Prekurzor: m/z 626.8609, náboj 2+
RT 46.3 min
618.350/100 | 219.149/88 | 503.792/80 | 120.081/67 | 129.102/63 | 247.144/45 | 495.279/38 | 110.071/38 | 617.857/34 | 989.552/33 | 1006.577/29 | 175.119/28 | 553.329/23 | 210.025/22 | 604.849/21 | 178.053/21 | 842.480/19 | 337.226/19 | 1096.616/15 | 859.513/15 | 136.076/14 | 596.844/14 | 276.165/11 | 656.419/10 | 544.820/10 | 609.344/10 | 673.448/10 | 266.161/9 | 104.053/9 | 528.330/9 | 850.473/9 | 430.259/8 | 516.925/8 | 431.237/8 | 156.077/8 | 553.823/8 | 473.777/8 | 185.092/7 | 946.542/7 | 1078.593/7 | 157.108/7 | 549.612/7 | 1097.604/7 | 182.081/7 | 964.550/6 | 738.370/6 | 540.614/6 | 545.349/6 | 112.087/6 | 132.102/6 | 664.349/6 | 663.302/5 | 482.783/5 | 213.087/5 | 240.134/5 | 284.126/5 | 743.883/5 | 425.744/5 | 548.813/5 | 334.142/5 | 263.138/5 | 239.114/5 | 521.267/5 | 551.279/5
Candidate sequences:
1. FVFGEKIRTR | 0.99
Mods: none
Molecular formula: C58H93N17O14
Theoretical neutral mass: 1251.7088 Da
Mass error: -1.2 ppm
Bond coverage: 7 of 9
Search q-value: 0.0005
Neutral mass: 1251.707 Da
Labelled peaks:
112.087 → immonium R-NH3
120.081 → immonium F
157.108 → y1-H2O
175.119 → y1
219.149 → a2
247.144 → b2
276.165 → y2
334.142 → int(FGE)
337.226 → y5(2+)
430.259 → y7(2+)
495.279 → y8-NH3(2+)
503.792 → y8(2+)
528.330 → y4-NH3
544.820 → y9-NH3(2+)
545.349 → y4
553.329 → y9(2+)
617.857 → parent-H2O(2+)
618.350 → parent-NH3(2+)
656.419 → y5-NH3
673.448 → y5
842.480 → y7-NH3
859.513 → y7
989.552 → y8-NH3
1006.577 → y8
1078.593 → b9

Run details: The sample was obtained from Homo sapiens. The enzyme used for digestion was chymotrypsin. MS instrument: Q Exactive Plus | fragmentation: HCD.